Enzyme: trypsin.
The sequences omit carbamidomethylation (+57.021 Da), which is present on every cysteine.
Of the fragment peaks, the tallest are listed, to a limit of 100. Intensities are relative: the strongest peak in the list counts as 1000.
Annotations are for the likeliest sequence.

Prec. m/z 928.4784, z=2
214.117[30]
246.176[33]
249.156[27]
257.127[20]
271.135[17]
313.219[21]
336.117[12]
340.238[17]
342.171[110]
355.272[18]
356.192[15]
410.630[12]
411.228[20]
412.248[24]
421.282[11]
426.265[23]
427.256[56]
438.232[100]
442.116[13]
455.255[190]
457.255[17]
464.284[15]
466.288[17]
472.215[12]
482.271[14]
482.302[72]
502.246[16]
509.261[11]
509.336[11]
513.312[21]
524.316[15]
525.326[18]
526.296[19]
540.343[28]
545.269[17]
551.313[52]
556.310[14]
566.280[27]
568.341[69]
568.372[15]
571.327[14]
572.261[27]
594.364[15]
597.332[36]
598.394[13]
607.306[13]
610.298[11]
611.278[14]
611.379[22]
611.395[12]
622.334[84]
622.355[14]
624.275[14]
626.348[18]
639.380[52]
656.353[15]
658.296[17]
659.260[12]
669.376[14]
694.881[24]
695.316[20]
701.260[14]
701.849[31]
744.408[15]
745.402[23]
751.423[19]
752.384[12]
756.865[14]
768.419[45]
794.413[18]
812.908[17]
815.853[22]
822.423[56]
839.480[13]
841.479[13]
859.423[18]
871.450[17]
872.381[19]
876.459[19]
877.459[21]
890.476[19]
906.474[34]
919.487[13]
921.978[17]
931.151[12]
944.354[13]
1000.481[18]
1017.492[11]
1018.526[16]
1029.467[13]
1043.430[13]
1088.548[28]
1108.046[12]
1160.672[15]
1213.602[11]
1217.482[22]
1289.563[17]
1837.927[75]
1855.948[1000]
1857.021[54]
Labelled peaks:
b2 214.117
y2 246.176
b3 271.135
b4 342.171
b5-NH3 438.232
b5 455.255
y4 482.302
y9^2+ 509.261
a6 540.343
b6-NH3 551.313
b6 568.341
y5 597.332
a7 611.379
b7-NH3 622.355
b7 639.380
y6 744.408
b8 768.419
y16-H2O^2+ 812.908
b9-NH3 822.423
y7 859.423
y17^2+ 871.450
precursor-H2O^2+ 919.487
y9-NH3 1000.481
y9 1017.492
y10 1088.548
precursor 1855.948
Sequence: NVGAILAEAGTDFDHVVK
Probability: 99%
Modifications: none; Elemental formula: C82H130N22O27; Monoisotopic mass: 1854.9476 Da; Explained intensity: 59%; Bond coverage: 14 of 17; Precursor neutral mass: 1854.942 Da; Order taken from the database: G10-T11, H15-V16, V17-K18